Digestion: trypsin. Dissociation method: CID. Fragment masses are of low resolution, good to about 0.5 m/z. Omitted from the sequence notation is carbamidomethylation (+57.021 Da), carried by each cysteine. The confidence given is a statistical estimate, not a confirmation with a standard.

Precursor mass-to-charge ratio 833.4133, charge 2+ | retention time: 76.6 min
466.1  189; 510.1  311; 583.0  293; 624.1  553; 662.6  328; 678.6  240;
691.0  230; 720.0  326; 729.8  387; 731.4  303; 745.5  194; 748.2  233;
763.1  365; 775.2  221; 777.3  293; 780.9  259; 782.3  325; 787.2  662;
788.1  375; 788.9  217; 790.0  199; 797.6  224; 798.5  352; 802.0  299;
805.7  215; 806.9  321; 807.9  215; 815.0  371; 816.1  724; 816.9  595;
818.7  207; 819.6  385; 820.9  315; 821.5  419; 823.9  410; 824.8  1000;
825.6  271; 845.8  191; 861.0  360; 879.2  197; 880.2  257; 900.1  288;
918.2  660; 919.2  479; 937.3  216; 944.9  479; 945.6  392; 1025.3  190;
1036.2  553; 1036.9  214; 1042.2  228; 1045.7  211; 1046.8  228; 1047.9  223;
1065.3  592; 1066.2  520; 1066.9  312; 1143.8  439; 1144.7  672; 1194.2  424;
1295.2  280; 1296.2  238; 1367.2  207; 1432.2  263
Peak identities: 787.2 y6; 918.2 y7; 1065.3 y8; 624.1 y5; 919.2 y7 iso1; 1194.2 y9; 788.1 y6 iso1; 510.1 y4; 583.0 b6-H2O; 748.2 b7; 1042.2 b9; 879.2 b8
Putative peptide: VSLATEFMYNYLSK
Match confidence: 99%
Chemical formula: C77H116N16O23S
Explained intensity: 23%
Bond coverage: 6 of 13
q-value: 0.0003
Neutral mass: 1664.812 Da
Residues the ladder does not order: V1-T5, Y11-K14